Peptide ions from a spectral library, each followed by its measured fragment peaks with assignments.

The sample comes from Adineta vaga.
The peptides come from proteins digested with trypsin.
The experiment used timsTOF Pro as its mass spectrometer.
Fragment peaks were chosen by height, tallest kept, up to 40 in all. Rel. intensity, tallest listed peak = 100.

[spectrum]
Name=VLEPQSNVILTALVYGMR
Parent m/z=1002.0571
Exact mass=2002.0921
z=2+
(313.152,2) int PQS
(342.208,5) b3
(363.183,2) y3
(427.195,2) int PQSN
(498.267,2)
(526.247,8) y4
(526.264,7) int PQSNV
(538.288,2)
(567.316,2) b5
(625.313,8) y5
(637.300,4)
(639.346,4) int PQSNVI
(654.345,3) b6
(733.356,3)
(738.396,9) y6
(750.372,7) b7-H2O
(752.431,2)
(768.386,3) b7
(809.437,11) y7
(850.424,2) b8-NH3
(867.457,12) b8
(910.480,14) y8
(980.544,6) b9
(1023.569,16) y9
(1093.629,4) b10
(1136.653,13) y10
(1235.719,3) y11
(1349.758,2) y12
(1436.798,2) y13
(1643.884,14) y15-H2O
(1661.906,100) y15
(1772.929,3) y16-H2O
(1790.945,17) y16
(1984.074,9)
(2003.100,56) p
(2004.982,4)
(2493.180,2)
(2606.224,2)
(4110.712,5)
(5000.000,45)
Assignment confidence: 99%

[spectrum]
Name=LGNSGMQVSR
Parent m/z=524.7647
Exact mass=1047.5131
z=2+
(211.111,5)
(236.065,5)
(354.157,6)
(359.181,7)
(360.626,5)
(361.223,18) y3
(372.191,5) b4
(373.193,5)
(404.153,5)
(404.690,6)
(422.199,9)
(429.160,5)
(429.216,5) b5
(459.218,18) y9-H2O++
(484.167,5)
(486.246,11)
(489.275,33) y4
(490.296,7)
(508.211,5)
(511.218,7)
(516.197,9)
(548.263,7)
(620.322,33) y5
(660.319,8) y6-NH3
(677.338,100) y6
(684.273,6)
(746.382,5)
(764.373,86) y7
(767.378,6)
(774.351,10)
(776.376,15)
(791.332,8)
(861.387,28) y8-NH3
(878.414,57) y8
(901.394,10)
(917.422,18) y9-H2O
(918.412,40) y9-NH3
(935.438,86) y9
(938.440,18)
(1049.550,23)
Assignment confidence: 99%